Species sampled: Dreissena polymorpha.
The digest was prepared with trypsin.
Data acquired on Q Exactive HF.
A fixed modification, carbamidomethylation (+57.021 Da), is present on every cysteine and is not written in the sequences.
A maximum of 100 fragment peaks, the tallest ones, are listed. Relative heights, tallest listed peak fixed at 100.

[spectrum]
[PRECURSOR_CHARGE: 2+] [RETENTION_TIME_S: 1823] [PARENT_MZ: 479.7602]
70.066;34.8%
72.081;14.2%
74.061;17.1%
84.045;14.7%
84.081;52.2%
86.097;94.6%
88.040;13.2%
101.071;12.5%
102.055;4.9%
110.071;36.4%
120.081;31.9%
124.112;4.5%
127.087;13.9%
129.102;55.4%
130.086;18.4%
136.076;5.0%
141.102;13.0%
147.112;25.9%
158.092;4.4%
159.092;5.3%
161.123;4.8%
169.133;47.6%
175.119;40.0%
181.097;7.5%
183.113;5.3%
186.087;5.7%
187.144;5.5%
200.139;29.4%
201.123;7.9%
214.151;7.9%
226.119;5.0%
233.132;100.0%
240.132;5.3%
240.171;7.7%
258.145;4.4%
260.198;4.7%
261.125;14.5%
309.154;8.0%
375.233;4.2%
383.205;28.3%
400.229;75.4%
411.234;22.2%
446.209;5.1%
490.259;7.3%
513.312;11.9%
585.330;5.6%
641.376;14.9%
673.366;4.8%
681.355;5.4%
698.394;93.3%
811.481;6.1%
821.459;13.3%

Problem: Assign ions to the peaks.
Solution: 175.119 (y1 +R); 400.229 (y3 +PQ); 513.312 (y4 +I); 641.376 (y5 +Q); 698.394 (y6 +G); 811.481 (y7 +I); 261.125 (b2 +M(+15.99)I); 446.209 (b4 +GQ); 158.092 (y1-17); 383.205 (y3-17); 681.355 (y6-17); 233.132 (a2); 186.087 (GQ internal); 226.119 (PQ internal); 70.066 (imm P); 84.045 (imm Q-17); 86.097 (imm L/I); 101.071 (imm Q)

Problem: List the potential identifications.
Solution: M(+15.99)IGQIPQR
Conf.: very strong

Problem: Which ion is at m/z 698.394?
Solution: The peak at m/z 698.394 is y6: the last 6 residues (GQIPQR), charge 1+.

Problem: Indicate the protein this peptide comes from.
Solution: Uncharacterized protein (DPMN_064730, A0A9D4CCR3), residues 165 to 172.

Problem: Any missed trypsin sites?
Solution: None were missed.

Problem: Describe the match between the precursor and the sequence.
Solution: The error is -0.8 ppm, given a calculated m/z of 479.7606.